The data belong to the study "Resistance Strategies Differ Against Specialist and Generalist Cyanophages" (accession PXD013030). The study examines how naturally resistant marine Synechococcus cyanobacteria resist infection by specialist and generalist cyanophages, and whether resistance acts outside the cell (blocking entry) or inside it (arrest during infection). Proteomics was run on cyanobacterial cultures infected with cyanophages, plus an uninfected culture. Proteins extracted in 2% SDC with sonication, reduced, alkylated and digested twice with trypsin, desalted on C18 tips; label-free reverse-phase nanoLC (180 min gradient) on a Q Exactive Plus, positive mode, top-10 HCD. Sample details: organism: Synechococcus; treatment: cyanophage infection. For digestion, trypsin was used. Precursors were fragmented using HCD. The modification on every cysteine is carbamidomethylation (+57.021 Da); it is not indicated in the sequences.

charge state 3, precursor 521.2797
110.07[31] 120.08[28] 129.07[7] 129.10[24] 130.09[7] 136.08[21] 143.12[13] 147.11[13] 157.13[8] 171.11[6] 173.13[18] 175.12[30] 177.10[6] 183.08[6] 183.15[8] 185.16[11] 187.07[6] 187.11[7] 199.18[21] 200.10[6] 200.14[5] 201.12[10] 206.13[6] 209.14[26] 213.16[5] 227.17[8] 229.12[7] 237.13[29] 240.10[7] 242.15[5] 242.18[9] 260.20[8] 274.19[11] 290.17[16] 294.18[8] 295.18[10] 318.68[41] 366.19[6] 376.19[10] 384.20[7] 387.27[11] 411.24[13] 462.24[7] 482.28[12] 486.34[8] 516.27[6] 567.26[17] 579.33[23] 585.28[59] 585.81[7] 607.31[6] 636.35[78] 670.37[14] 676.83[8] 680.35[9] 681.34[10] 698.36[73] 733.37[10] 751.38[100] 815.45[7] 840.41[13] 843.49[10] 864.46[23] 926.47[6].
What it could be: {"HVFSNLLDGPAHVR": "99%"}
Mods: none
Elemental formula: C70H108N22O19
Calculated monoisotopic mass: 1560.8161 Da
Matched intensity: 70%
Bonds covered: 11 of 13
Measured neutral mass: 1560.817 Da
Peak labels: [(175.12, "y1"), (274.19, "y2"), (411.24, "y3"), (206.13, "y3++"), (482.28, "y4"), (579.33, "y5"), (290.17, "y5++"), (636.35, "y6"), (318.68, "y6++"), (751.38, "y7"), (376.19, "y7++"), (864.46, "y8"), (237.13, "b2"), (384.20, "b3"), (585.28, "b5"), (698.36, "b6"), (926.47, "b8"), (733.37, "y7-H2O"), (366.19, "b3-H2O"), (567.26, "b5-H2O"), (680.35, "b6-H2O"), (209.14, "a2"), (670.37, "a6"), (199.18, "internal LL-CO"), (201.12, "internal LD-CO"), (227.17, "internal LL"), (229.12, "internal LD"), (462.24, "internal FSNL"), (110.07, "Imm-H"), (120.08, "Imm-F")]